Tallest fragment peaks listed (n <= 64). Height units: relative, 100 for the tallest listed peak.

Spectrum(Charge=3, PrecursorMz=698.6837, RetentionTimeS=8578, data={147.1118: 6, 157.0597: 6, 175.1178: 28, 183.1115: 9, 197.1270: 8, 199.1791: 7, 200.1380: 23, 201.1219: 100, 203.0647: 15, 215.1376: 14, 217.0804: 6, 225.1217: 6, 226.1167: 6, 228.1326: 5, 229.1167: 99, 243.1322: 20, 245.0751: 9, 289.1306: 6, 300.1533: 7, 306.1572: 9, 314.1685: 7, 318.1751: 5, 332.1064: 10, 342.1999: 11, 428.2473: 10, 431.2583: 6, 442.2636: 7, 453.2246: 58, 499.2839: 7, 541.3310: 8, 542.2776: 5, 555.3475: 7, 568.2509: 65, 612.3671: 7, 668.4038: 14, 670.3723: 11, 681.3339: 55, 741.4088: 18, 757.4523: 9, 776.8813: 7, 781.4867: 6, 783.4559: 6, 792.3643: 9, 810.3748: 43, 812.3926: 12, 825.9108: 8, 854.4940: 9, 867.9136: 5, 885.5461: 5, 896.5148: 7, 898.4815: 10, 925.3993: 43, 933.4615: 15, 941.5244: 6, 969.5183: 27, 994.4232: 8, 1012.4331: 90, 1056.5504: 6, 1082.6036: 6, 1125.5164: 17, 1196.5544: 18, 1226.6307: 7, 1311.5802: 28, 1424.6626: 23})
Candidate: VELEAKLDALSDEIDFMR (confidence 0.99)
Matched intensity: 84% | Taxon: Sparus aurata | Neutral mass: 2093.029 Da
Labelled peaks:
| m/z | ion |
|---|---|
| 175.1178 | y1+ |
| 200.1380 | internal AK |
| 201.1219 | a2+ |
| 203.0647 | internal SD |
| 215.1376 | internal EL-CO |
| 217.0804 | internal DE-CO |
| 225.1217 | internal EL-H2O |
| 229.1167 | b2+ |
| 243.1322 | internal EL |
| 245.0751 | internal DE |
| 289.1306 | y2-NH3+ |
| 300.1533 | internal LDA |
| 306.1572 | y2+ |
| 314.1685 | internal LEA |
| 332.1064 | internal SDE |
| 342.1999 | b3+ |
| 428.2473 | internal AKLD |
| 442.2636 | internal LEAK |
| 453.2246 | y3+ |
| 542.2776 | b5+ |
| 568.2509 | y4+ |
| 670.3723 | b6+ |
| 681.3339 | y5+ |
| 776.8813 | y13++ |
| 783.4559 | b7+ |
| 792.3643 | y6-H2O+ |
| 810.3748 | y6+ |
| 812.3926 | y14++ |
| 867.9136 | y15-H2O++ |
| 898.4815 | b8+ |
| 925.3993 | y7+ |
| 933.4615 | y16++ |
| 941.5244 | a9+ |
| 969.5183 | b9+ |
| 994.4232 | y8-H2O+ |
| 1012.4331 | y8+ |
| 1082.6036 | b10+ |
| 1125.5164 | y9+ |
| 1196.5544 | y10+ |
| 1311.5802 | y11+ |
| 1424.6626 | y12+ |

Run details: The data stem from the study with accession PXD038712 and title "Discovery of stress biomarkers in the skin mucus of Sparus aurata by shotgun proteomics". The sample originates from Sparus aurata. The sample: material: skin mucus; treatment: hypoxia. Proteins were proteolysed with trypsin. Tandem mass spectra were obtained on Q Exactive.